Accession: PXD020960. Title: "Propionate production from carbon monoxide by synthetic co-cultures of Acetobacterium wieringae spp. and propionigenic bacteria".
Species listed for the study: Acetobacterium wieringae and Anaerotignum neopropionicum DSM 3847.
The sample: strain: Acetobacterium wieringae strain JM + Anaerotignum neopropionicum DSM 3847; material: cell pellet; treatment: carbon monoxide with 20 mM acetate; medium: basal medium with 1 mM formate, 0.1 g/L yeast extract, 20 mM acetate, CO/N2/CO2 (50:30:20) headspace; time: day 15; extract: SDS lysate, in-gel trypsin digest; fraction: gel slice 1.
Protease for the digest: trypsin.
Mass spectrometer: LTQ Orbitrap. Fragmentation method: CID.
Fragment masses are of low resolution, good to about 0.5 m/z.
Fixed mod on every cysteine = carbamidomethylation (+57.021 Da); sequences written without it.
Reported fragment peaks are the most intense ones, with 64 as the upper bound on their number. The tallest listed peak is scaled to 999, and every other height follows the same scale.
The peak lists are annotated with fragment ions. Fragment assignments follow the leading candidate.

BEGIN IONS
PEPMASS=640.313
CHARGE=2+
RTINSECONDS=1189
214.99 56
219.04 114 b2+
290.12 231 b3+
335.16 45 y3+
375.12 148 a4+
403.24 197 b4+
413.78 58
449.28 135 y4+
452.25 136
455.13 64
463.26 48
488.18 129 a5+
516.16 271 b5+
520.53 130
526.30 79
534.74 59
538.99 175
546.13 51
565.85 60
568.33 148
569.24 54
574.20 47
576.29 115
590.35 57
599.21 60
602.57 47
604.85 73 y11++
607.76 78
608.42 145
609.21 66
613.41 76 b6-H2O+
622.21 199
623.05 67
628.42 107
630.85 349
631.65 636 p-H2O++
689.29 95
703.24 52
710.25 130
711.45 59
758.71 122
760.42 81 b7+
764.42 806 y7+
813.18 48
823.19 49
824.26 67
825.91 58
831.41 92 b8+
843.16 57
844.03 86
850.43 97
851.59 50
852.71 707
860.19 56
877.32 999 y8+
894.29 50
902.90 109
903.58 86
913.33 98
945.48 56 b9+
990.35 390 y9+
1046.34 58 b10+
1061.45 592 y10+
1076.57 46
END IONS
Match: AM(+15.99)ALLDEANTSK [confident, 99%]
Theoretical neutral mass: 1278.6126 Da
Share of listed intensity explained: 53%
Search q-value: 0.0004
Species: Anaerotignum neopropionicum
Measured neutral mass: 1278.611 Da